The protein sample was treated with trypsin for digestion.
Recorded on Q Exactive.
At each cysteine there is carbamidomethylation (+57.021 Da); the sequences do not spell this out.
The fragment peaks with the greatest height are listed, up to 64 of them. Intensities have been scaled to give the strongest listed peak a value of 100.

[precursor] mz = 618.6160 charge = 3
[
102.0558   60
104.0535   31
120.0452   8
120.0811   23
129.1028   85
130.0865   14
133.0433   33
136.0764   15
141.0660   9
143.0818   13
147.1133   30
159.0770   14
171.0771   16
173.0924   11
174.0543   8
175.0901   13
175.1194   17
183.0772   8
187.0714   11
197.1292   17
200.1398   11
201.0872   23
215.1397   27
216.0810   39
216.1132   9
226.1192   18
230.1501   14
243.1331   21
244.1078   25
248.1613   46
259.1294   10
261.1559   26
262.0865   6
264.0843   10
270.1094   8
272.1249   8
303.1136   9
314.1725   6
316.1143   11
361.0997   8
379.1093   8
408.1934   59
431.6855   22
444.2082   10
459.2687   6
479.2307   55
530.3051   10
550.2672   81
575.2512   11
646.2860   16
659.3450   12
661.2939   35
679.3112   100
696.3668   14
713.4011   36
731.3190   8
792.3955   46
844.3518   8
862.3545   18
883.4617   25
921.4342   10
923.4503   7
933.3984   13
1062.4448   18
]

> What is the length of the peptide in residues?
17 residues in total.

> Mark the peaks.
y6: 679.3112
y1-18: 129.1028
y5: 550.2672
E immonium: 102.0558
y3: 408.1934
y4: 479.2307
y7: 792.3955
y2: 248.1613
y6-18: 661.2939
C(cam) immonium: 133.0433
M immonium: 104.0535
y1: 147.1133
internal-EI-28: 215.1397
internal-AE: 201.0872
b8^2: 431.6855
internal-EI: 243.1331
b10: 1062.4448
b6: 646.2860
y1-17: 130.0865
internal-DA-28: 159.0770
y2-18: 230.1501
a2: 175.0901
internal-AA: 143.0818
b9: 933.3984
internal-EDA: 316.1143
internal-AT: 173.0924
b5: 575.2512
internal-AK: 200.1398
internal-DA: 187.0714
y8: 921.4342
internal-AKED: 444.2082
internal-AAC: 303.1136
b8-18: 844.3518
internal-EAA: 272.1249
internal-AE-18: 183.0772
internal-CT: 262.0865
internal-AEI: 314.1725

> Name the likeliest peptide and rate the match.
MAKEDATDAEIEAACTK (0.99)

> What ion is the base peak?
The peak at m/z 679.3112 comes from y6, that is, the last 6 residues (EAACTK), charge 1+.

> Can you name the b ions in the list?
b5, b6, b8, b9 and b10.

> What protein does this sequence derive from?
ABC transporter ATP-binding protein (HMPREF9195_02167, A0AA87NNT2, Treponema medium), residues 465 to 481.